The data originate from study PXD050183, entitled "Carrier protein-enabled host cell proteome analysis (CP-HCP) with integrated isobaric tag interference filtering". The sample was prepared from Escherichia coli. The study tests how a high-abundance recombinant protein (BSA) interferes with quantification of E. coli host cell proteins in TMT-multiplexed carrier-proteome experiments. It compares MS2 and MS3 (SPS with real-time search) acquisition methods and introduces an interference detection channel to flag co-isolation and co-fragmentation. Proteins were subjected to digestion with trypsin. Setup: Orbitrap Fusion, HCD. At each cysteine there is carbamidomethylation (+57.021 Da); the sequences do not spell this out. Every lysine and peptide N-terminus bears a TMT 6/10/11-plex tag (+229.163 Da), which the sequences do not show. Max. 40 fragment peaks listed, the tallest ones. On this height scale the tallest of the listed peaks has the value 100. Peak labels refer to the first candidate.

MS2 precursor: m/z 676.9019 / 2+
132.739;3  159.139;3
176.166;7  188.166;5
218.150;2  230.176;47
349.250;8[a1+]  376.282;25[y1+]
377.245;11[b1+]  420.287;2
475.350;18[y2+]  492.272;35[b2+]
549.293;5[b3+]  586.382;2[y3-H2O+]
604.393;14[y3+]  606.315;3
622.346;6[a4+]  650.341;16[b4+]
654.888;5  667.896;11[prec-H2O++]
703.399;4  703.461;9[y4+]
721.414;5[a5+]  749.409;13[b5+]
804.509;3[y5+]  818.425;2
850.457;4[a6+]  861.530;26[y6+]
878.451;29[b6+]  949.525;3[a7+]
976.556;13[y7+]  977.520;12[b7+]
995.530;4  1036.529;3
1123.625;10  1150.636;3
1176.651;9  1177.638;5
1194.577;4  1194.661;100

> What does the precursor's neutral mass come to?
1351.789 Da [(m/z − 1.00728) × 2].

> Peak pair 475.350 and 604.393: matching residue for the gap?
Gap: 129.043 | Match: glutamate (E) | Residue mass: 129.043

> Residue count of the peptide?
8 residues long.

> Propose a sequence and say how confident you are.
  FDGTVEVK, probability 99%

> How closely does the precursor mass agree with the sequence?
Calculated m/z: 676.8949; error: +10.3 ppm.

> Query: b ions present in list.
b1, b2, b3, b4, b5, b6 and b7.

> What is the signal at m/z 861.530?
m/z 861.530 is due to y6+, that is, the last 6 residues (GTVEVK), charge 1+.

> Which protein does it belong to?
Glyceraldehyde-3-phosphate dehydrogenase A (gapA, P0A9B4), residues 54 to 61.